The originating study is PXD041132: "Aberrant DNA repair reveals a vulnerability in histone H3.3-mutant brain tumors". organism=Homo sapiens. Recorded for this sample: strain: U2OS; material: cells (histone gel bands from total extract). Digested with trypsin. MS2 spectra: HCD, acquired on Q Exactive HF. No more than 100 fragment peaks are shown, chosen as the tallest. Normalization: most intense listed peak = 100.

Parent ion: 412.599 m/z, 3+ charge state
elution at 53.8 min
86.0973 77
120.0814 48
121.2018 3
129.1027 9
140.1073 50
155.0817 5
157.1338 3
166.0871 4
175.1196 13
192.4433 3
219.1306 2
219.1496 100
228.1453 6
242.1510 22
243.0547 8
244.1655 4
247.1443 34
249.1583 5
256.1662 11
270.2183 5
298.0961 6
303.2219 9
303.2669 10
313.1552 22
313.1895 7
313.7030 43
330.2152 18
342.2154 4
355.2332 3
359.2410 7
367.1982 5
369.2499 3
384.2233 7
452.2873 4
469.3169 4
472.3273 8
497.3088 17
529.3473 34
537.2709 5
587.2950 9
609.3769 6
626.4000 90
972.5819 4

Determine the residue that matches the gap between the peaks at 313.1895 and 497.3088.
The gap is 184.1193, which matches lysine (K) with propionylation, residue mass 184.1212.

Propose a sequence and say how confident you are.
IQAK[+56.0262]IPGLK[+56.0262]R
How sure: 90%

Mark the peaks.
mz,ion
86.0973,immonium L/I
155.0817,PG internal
175.1196,y1
242.1510,b2
249.1583,b4++
256.1662,AK[+56.0262] internal
313.1895,b3
313.7030,y5++
342.2154,y2-NH3
355.2332,GLK[+56.0262] internal
359.2410,y2
369.2499,AK[+56.0262]I internal
384.2233,QAK[+56.0262] internal
452.2873,K[+56.0262]IPG internal
469.3169,a4
472.3273,y3
497.3088,b4
529.3473,y4
609.3769,y5-NH3
626.4000,y5

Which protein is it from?
Reticulon-4 (RTN4, Q9NQC3), residues 1180 to 1189.